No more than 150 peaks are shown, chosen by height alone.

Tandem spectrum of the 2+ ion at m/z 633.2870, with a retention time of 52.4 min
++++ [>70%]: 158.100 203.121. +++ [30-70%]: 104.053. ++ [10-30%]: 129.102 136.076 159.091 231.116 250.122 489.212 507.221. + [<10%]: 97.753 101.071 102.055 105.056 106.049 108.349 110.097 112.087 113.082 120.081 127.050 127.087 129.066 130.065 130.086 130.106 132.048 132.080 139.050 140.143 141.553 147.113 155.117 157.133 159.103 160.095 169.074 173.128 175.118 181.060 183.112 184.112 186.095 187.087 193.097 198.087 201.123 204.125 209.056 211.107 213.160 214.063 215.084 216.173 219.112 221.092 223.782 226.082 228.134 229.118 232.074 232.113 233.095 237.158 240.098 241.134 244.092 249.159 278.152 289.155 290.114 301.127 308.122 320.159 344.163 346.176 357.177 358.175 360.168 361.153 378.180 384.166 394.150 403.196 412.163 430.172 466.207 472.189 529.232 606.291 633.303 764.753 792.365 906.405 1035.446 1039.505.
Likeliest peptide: MVENWVEQCK - 99%
Modifications: none
Matched intensity: 61%
Organism: Priestia megaterium
Order not fixed by the main ion series: M1-V2
Ions assigned:
  147.113 y1
  250.122 y2
  378.180 y3
  507.221 y4
  606.291 y5
  792.365 y6
  906.405 y7
  1035.446 y8
  231.116 b2
  129.102 y1-18
  130.086 y1-17
  232.113 y2-18
  233.095 y2-17
  360.168 y3-18
  361.153 y3-17
  489.212 y4-18
  203.121 a2
  201.123 internal VE-28
  211.107 internal VE-18
  226.082 internal EN-18
  229.118 internal VE
  232.074 internal QC
  244.092 internal EN
  301.127 internal NW
  357.177 internal VEQ
  412.163 internal ENW-18
  430.172 internal ENW
  101.071 immonium Q
  102.055 immonium E
  104.053 immonium M
  159.091 immonium W
  105.056 immonium M M+1
  130.106 y1-18 M+1
  160.095 immonium W M+1
  204.125 a2 M+1

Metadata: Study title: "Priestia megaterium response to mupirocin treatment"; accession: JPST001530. The specimen is from Priestia megaterium NBRC 15308 = ATCC 14581. Conditions of this sample: strain: NBRC 15308 (ATCC 14581). Digestion protease: trypsin. Instrument: Q Exactive.